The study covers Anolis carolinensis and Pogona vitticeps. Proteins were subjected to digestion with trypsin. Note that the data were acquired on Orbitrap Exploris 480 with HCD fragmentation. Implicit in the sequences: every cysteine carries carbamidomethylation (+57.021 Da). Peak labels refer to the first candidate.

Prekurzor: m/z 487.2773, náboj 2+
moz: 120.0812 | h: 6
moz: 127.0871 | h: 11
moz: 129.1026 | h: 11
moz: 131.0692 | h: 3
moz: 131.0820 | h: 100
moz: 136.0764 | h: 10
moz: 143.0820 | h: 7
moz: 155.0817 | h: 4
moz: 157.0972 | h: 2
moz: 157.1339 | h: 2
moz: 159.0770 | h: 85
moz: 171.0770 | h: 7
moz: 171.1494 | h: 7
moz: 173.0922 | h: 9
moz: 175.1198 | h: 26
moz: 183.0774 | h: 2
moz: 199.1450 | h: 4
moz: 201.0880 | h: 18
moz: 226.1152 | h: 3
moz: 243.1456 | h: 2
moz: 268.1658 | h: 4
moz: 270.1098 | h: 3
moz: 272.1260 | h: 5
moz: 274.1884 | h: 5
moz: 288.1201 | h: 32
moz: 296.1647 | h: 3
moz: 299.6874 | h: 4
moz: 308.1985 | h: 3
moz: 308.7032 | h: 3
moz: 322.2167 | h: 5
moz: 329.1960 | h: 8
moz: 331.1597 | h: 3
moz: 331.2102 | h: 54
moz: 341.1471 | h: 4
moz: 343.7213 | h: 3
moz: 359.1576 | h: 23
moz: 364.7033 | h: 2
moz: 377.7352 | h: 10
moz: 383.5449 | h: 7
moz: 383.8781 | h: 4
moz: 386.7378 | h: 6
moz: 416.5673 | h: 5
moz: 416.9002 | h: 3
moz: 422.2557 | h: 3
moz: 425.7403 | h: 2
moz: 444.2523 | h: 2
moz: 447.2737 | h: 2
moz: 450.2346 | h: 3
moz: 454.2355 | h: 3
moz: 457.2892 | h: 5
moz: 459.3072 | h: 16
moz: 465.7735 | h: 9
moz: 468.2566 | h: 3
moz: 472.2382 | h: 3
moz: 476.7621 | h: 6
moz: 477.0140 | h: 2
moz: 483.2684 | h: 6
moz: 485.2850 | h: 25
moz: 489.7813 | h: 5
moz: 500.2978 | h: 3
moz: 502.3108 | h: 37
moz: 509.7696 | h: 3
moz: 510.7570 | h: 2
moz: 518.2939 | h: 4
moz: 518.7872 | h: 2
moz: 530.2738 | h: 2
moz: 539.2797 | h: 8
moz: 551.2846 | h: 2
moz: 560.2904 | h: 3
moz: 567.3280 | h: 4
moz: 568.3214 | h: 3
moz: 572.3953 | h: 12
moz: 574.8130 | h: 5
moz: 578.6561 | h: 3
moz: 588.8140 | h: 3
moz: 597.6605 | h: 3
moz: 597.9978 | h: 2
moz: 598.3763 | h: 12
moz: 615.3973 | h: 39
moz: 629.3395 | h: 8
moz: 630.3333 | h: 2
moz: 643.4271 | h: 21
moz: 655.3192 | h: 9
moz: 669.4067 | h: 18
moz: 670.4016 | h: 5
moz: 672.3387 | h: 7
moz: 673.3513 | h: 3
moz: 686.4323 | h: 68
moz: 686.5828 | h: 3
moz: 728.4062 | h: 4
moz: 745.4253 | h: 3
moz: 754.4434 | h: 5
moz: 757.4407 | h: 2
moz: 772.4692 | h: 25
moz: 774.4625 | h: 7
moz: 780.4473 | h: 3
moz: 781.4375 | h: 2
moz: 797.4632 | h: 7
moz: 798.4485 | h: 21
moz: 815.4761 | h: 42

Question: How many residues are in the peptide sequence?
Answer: 9 residues long.

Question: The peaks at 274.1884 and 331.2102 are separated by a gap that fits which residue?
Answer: The residue mass of glycine (G) is 57.0215, which matches the gap of 57.0218.

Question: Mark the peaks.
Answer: 131.0820 a2+ | 159.0770 b2+ | 686.4323 y6+ | 331.2102 y3+ | 815.4761 y7+ | 615.3973 y5+ | 502.3108 y4+ | 288.1201 b3+ | 175.1198 y1+ | 485.2850 y4-NH3+ | 359.1576 b4+ | 798.4485 y7-NH3+ | 201.0880 int(AE) | 669.4067 y6-NH3+ | 129.1026 int(GV-CO) | 173.0922 int(AE-CO) | 797.4632 y7-H2O+ | 272.1260 int(AEA) | 274.1884 y2+ | 341.1471 b4-H2O+ | 299.6874 y5-NH3++ | 472.2382 b5+ | 331.1597 a4+ | 270.1098 b3-H2O+ | 454.2355 b5-H2O+ | 343.7213 y6++ | 308.1985 y5++ | 183.0774 int(AE-H2O) | 157.0972 int(GV) | 243.1456 y4-NH3++

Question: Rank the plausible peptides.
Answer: SAEAIK[Carbamyl]GVR (fairly confident)

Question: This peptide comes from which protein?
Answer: Myosin heavy chain 4 (LOC107982410, L7N035, Anolis carolinensis), residues 1834 to 1842 (other genes whose proteins hold it: 3).